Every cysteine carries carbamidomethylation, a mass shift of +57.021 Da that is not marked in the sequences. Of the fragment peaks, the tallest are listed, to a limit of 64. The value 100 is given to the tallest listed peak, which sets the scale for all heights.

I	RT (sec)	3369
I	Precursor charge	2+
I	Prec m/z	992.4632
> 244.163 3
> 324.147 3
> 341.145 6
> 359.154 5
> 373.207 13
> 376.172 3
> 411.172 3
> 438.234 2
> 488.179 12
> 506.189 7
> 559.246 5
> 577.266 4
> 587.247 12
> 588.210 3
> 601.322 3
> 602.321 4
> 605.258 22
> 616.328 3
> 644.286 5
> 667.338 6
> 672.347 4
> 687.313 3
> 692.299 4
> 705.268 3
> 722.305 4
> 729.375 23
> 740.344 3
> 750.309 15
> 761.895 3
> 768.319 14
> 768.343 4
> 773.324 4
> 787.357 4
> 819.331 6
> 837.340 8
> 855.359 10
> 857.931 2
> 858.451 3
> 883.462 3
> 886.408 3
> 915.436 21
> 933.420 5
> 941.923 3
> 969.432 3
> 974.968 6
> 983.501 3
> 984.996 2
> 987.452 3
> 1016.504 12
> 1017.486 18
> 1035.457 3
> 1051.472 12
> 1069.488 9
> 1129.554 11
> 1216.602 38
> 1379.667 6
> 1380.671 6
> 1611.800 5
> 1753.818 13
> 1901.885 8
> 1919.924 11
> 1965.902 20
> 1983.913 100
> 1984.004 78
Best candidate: ETQM[+15.9949]VYSITGEGADLEPK - 0.99
Calculated mass: 1982.9143 Da | Precursor error: -1.2 ppm | From protein: Cadherin-1 (LOC113106334, A0A6P6PS88) | Location: 192-209 | Measured neutral mass: 1982.912 Da | Residues the ladder does not order: E1-T2, I8-T9, G10-E11, D14-L15, P17-K18
Labelled peaks: 244.16 y2 | 373.21 y3 | 601.32 y5 | 672.35 y6 | 729.38 y7 | 915.44 y9 | 1129.55 y11 | 1216.60 y12 | 1379.67 y13 | 1753.82 y16 | 359.15 b3 | 506.19 b4 | 605.26 b5 | 768.32 b6 | 855.36 b7 | 1069.49 b9 | 341.15 b3-H2O | 488.18 b4-H2O | 587.25 b5-H2O | 750.31 b6-H2O | 837.34 b7-H2O | 1051.47 b9-H2O | 577.27 a5 | 1983.91 precursor | 1380.67 y13 isotope

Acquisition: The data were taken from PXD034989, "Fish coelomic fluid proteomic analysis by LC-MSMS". Digestion enzyme: trypsin. Instrument used: timsTOF Pro.